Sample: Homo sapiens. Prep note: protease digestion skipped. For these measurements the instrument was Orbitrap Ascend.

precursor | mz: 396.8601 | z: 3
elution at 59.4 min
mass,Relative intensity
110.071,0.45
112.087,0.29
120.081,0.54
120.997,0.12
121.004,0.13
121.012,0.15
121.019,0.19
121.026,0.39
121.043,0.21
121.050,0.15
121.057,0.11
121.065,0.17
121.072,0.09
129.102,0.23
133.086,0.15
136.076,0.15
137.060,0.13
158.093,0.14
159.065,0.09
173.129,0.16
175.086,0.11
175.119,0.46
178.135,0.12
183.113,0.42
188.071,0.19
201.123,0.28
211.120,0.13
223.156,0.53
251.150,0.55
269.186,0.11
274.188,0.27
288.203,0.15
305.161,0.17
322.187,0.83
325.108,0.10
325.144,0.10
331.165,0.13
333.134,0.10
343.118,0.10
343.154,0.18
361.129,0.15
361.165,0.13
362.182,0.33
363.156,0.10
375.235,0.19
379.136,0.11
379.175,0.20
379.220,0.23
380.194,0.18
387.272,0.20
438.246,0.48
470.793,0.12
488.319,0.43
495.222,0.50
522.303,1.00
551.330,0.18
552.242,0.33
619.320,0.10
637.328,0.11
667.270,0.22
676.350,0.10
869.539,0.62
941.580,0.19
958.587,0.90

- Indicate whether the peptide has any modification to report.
  No.

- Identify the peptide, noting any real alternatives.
  HIEDGDSIRF (firm, 99%)

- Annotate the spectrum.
  110.07 → H immonium
112.09 → R-NH3 immonium
120.08 → F immonium
223.16 → a2
251.15 → b2
305.16 → y2-NH3
322.19 → y2
362.18 → b3-H2O
380.19 → b3
495.22 → b4
522.30 → y4
552.24 → b5
619.32 → y5-H2O
637.33 → y5
667.27 → b6

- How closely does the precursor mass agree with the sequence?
  The expected m/z is 396.8596, making the error +1.2 ppm.

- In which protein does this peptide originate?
  Persulfide dioxygenase ETHE1, mitochondrial (ETHE1, O95571), residues 113 to 122.

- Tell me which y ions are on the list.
  y2, y4 and y5.